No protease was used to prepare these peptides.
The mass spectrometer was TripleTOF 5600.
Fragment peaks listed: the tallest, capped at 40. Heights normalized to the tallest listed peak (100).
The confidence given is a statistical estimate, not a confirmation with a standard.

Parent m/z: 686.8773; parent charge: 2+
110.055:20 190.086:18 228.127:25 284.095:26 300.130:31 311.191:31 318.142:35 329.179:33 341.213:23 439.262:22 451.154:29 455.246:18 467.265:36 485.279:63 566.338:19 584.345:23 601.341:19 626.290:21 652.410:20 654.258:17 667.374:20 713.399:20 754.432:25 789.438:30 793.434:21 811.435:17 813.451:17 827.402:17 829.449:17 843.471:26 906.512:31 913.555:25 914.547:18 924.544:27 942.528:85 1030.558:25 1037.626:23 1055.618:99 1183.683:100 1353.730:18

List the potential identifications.
EKAGVVSTGLIQNG, 99%

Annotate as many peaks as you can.
mz,ion
190.086,y2
318.142,y3
601.341,y6
789.438,y8
329.179,b3
485.279,b5
584.345,b6
829.449,b9
942.528,b10
1055.618,b11
1183.683,b12
300.130,y3-H2O
467.265,b5-H2O
566.338,b6-H2O
754.432,b8-H2O
811.435,b9-H2O
924.544,b10-H2O
1037.626,b11-H2O
914.547,a10

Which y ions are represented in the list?
y2, y3, y6 and y8.